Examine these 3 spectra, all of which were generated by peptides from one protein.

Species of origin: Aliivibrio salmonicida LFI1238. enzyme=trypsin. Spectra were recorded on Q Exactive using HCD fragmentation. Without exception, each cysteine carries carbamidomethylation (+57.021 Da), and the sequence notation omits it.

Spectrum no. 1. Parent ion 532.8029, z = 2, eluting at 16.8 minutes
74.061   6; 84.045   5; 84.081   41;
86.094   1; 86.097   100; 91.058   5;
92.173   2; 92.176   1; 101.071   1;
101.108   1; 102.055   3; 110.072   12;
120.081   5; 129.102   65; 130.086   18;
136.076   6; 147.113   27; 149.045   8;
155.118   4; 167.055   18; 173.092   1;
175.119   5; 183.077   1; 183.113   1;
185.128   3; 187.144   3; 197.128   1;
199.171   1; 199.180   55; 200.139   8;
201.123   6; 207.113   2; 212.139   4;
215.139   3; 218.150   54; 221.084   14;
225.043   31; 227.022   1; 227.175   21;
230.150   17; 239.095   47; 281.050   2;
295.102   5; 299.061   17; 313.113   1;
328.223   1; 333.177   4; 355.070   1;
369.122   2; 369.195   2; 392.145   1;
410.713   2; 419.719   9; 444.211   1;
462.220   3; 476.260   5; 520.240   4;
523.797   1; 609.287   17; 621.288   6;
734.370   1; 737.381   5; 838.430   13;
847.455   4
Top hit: LLTKFEDAK [firm]
Peaks accounted for: Imm-T at 74.061; Imm-E-H2O at 84.045; Imm-K-NH3 at 84.081; Imm-L/I at 86.097; Imm-K at 101.108; Imm-E at 102.055; Imm-F at 120.081; y1-H2O at 129.102; y1-NH3 at 130.086; y1 at 147.113; int(LT-CO) at 187.144; int(LT-H2O) at 197.128; a2 at 199.180; y2-H2O at 200.139; y2-NH3 at 201.123; int(TK-H2O) at 212.139; int(LT) at 215.139; y2 at 218.150; b2 at 227.175; int(TK) at 230.150; b3 at 328.223; y3 at 333.177; y6²⁺ at 369.195; int(FED) at 392.145; y7-H2O²⁺ at 410.713; y7²⁺ at 419.719; y4-H2O at 444.211; y4 at 462.220; y8²⁺ at 476.260; int(KFED) at 520.240; precursor-H2O²⁺ at 523.797; y5 at 609.287; y6 at 737.381; y7 at 838.430; b7 at 847.455

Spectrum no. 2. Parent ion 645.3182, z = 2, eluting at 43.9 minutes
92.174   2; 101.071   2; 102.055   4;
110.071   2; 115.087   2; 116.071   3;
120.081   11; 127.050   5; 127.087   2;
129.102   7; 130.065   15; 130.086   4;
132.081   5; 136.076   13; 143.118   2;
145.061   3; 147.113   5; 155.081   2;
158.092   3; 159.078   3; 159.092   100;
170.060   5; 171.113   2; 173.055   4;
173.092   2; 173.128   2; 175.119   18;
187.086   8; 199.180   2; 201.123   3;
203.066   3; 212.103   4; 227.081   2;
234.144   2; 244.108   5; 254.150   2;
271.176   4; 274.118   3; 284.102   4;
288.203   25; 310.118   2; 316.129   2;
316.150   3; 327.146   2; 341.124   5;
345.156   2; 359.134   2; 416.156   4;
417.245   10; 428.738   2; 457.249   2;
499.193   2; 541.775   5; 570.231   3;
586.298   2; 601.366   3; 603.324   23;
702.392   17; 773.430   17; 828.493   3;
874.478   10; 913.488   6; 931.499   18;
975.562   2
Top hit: GDWGTAVWEIR [firm]
Peaks accounted for: Imm-E at 102.055; int(AV-CO) at 143.118; a2 at 145.061; int(TA-H2O) at 155.081; y1-NH3 at 158.092; int(GT) at 159.078; Imm-W at 159.092; int(AV) at 171.113; b2 at 173.055; int(TA) at 173.092; y1 at 175.119; int(WG) at 244.108; y2-NH3 at 271.176; y2 at 288.203; int(WE) at 316.129; int(WGT-H2O) at 327.146; b3-H2O at 341.124; int(WGT) at 345.156; b3 at 359.134; b4 at 416.156; y3 at 417.245; y7-H2O²⁺ at 428.738; y8-H2O²⁺ at 457.249; b5-H2O at 499.193; b6-H2O at 570.231; y4-NH3 at 586.298; y4 at 603.324; y5 at 702.392; y6 at 773.430; y7 at 874.478; y8-H2O at 913.488; y8 at 931.499

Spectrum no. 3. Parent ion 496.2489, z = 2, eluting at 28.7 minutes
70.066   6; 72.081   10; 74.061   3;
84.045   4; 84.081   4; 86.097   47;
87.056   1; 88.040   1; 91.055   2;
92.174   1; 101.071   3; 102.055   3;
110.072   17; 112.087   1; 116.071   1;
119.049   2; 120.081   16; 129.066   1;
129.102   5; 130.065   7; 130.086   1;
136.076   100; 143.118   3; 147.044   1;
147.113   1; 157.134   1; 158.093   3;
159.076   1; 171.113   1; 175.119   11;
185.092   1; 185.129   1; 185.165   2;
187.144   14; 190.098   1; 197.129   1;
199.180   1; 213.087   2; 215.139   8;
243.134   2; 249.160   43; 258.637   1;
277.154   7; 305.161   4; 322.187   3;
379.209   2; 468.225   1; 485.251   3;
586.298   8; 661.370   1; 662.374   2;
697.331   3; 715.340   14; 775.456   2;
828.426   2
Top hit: YLETYFR [firm]
Peaks accounted for: Imm-T at 74.061; Imm-E-H2O at 84.045; Imm-L/I at 86.097; Imm-E at 102.055; Imm-R-NH3 at 112.087; Imm-F at 120.081; Imm-Y at 136.076; y1-NH3 at 158.093; y1 at 175.119; int(LE-CO) at 215.139; int(LE) at 243.134; a2 at 249.160; b2 at 277.154; y2-NH3 at 305.161; y2 at 322.187; y3-NH3 at 468.225; y3 at 485.251; y4 at 586.298; y5-H2O at 697.331; y5 at 715.340; y6 at 828.426

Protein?
Outer membrane protein (VSAL_I0208, B6EPJ0).

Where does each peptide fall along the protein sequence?
GDWGTAVWEIR (15-25), YLETYFR (31-37), LLTKFEDAK (185-193).

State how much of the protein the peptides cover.
9% of the sequence (27 out of 287 residues).